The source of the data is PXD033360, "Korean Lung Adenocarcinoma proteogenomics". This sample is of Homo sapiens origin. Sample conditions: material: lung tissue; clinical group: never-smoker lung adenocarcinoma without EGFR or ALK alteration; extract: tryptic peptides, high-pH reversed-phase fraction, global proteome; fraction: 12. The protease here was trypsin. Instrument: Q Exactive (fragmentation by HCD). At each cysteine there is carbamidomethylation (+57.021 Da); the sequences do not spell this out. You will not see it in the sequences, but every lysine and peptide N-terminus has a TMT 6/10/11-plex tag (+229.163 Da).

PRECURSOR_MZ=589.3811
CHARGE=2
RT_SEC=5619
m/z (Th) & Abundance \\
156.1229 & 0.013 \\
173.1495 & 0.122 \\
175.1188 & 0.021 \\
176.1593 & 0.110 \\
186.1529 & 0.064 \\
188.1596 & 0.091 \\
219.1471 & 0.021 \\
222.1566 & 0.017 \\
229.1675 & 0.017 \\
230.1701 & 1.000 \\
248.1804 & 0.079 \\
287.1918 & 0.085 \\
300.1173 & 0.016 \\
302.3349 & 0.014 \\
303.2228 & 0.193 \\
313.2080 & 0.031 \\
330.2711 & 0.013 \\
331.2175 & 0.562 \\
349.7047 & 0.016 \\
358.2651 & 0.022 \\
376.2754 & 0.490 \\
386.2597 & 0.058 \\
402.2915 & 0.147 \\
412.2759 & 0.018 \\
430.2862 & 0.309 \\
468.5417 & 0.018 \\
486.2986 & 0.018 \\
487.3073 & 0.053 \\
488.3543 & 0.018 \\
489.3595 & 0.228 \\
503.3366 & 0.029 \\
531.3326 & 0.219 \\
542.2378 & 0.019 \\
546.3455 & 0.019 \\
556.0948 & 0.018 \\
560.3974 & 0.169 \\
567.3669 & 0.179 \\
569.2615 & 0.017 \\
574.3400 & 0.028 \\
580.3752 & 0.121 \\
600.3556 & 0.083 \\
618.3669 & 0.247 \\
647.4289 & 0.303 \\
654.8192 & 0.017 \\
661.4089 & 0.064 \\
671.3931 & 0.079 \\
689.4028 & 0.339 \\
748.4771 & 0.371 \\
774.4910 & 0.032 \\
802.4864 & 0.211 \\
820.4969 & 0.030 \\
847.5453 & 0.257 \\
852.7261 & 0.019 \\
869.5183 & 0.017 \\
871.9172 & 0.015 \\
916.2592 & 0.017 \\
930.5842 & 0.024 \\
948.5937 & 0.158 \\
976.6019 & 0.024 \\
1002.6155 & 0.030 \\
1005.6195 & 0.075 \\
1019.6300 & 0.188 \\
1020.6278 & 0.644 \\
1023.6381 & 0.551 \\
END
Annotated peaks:
y1	376.2754
y2	489.3595
y3	560.3974
y4	647.4289
y5	748.4771
y6	847.5453
b1	331.2175
b2	430.2862
b3	531.3326
b4	618.3669
b5	689.4028
b6	802.4864
y1-H2O	358.2651
b2-H2O	412.2759
b4-H2O	600.3556
b5-H2O	671.3931
a1	303.2228
a2	402.2915
a3	503.3366
a5	661.4089
a6	774.4910
parent-H2O²⁺	580.3752
whole tag	230.1701
Assignment: TVTSALK (prob. 99%)
PTMs: only the fixed ones | Formula: C47[13C]8H98N10[15N]2O15 | Calculated monoisotopic mass: 1176.7484 Da | Precursor error: -0.6 ppm | Share of listed intensity explained: 65% | Order not fixed by the main ion series: none